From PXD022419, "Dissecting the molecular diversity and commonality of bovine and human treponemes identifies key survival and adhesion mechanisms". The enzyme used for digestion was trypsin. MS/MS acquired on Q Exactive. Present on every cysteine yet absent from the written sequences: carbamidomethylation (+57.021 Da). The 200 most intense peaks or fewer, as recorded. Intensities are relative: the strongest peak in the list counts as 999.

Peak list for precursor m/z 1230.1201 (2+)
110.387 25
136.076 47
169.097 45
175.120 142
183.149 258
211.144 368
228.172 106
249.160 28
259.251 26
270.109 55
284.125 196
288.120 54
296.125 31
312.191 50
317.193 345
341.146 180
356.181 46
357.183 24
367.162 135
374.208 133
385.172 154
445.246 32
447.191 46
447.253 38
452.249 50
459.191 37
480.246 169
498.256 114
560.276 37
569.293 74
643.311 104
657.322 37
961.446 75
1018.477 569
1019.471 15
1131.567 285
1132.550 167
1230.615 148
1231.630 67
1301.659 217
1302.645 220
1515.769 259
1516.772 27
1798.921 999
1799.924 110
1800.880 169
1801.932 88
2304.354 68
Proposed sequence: ADTPLYPADTIAVIGGGNVAMDAAR
How sure: 0.90
Mods: none
Molecular formula: C106H171N29O36S
Bonds covered: 11 of 24
Protein: NADPH-dependent glutamate synthase (sudA, A0A0B7GTF1)
Measured neutral mass: 2458.226 Da
Residues the ladder does not order: A1-T3, P7-D9, T10-I11, A12-V13, G16-D22
Ion assignments: 1798.921 (y19), 1018.477 (y11), 211.144 (internal PL), 317.193 (y3), 1131.567 (y12), 1515.769 (y16), 183.149 (internal PL-CO), 1301.659 (y14), 284.125 (internal PAD), 480.246 (b5-H2O), 385.172 (b4), 175.120 (y1), 367.162 (b4-H2O), 374.208 (internal PLY), 498.256 (b5), 1799.924 (y19+i), 643.311 (b6-H2O), 961.446 (y10), 569.293 (internal PADTIA), 270.109 (b3-H2O), 288.120 (b3), 312.191 (internal TPL), 136.076 (Y immonium), 447.191 (internal YPAD), 169.097 (internal PA), 657.322 (internal PLYPAD), 445.246 (internal LYPA), 1516.772 (y16+i), 1019.471 (y11+i)